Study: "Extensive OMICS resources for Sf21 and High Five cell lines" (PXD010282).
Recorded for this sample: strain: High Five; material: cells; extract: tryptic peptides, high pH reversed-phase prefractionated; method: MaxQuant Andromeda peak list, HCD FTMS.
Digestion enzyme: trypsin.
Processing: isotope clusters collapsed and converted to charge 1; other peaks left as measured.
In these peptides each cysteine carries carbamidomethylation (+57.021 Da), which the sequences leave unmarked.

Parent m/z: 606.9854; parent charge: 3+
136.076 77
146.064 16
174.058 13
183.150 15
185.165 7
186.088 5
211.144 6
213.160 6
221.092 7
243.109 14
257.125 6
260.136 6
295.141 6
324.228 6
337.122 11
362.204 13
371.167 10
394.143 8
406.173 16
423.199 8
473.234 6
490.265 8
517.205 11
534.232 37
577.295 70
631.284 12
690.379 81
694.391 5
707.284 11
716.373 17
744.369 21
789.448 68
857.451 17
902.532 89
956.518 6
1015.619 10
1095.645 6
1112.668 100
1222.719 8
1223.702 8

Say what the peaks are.
- 362.204: y3
- 490.265: y4
- 577.295: y5
- 690.379: y6
- 789.448: y7
- 902.532: y8
- 1015.619: y9
- 1112.668: y10
- 174.058: b1
- 337.122: b2
- 394.143: b3
- 707.284: b6
- 473.234: y4-NH3
- 1095.645: y10-NH3
- 1222.719: y11-H2O
- 1223.702: y11-NH3
- 146.064: a1
- 183.150: internal PI-CO
- 185.165: internal LV-CO
- 186.088: internal GQ
- 211.144: internal PI
- 213.160: internal LV
- 221.092: internal YG
- 243.109: internal QN
- 257.125: internal QQ
- 324.228: internal PIL
- 371.167: internal GGQQ
- 406.173: internal YGGQ
- 136.076: imm. Y

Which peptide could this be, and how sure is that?
(+42.01)-MYGGQQPILVLSQNTK
Estimated probability: 99%
Runners-up: none

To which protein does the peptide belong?
T-complex protein 1 subunit gamma (LOC113503333, A0A7E5WJN2, Trichoplusia ni), residues 1 to 16.